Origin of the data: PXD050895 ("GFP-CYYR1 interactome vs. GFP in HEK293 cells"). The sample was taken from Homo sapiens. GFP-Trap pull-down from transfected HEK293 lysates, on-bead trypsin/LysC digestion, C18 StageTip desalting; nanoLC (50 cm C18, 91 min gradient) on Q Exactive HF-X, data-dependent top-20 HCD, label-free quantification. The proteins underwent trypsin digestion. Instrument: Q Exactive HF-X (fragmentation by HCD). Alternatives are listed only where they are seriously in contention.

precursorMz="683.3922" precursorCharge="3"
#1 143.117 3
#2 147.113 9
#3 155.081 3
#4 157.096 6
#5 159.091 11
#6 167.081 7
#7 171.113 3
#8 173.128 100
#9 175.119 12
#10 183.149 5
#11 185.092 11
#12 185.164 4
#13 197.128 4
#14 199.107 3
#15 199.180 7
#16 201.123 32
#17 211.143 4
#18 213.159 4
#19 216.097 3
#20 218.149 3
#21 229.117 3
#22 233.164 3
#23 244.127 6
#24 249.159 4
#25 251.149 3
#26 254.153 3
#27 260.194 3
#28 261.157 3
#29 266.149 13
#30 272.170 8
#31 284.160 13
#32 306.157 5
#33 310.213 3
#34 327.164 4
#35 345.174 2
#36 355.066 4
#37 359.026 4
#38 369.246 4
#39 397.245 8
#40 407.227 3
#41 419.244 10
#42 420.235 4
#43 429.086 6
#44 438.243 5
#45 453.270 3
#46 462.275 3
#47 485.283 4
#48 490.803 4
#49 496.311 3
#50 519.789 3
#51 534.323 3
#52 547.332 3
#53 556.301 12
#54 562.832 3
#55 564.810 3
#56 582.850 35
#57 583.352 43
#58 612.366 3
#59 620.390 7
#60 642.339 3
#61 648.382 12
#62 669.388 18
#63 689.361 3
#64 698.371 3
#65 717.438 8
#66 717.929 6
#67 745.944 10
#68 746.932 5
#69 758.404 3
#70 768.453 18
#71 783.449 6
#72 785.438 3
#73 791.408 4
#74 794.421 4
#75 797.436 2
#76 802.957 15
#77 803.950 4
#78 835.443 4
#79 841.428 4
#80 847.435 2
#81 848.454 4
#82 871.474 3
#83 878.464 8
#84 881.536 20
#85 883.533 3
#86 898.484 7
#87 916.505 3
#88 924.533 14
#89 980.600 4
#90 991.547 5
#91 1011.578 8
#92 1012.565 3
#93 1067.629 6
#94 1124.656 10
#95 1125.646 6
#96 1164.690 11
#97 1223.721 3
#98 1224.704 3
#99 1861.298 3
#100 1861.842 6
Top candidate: TVSGVNGPLVILDHVKFPR
Confidence: 99%
Formula: C94H154N26O25 | Cleavages seen: 14 of 18 | From protein: V-type proton ATPase subunit B, brain isoform (ATP6V1B2, P21281) | Protein positions: 49-67
Peak identities:
* 173.128 = a2
* 201.123 = b2
* 802.957 = y14++
* 924.533 = b10
* 175.119 = y1
* 1124.656 = y9
* 745.944 = y13++
* 419.244 = y3
* 272.170 = y2
* 1011.578 = y8
* 717.438 = y12++
* 898.484 = y7
* 783.449 = y6
* 244.127 = VSG internal
* 327.164 = b4-H2O
* 547.332 = y4
* 562.832 = y9++
* 310.213 = PLV internal
* 612.366 = y10++
* 1223.721 = y10
* 345.174 = b4
Likely also present: SLPSVLVIHLMR [z=2] - y2 306.157, y4 556.301, y5 669.388, y6 768.453, y7 881.536, y8 980.600, y10 1164.690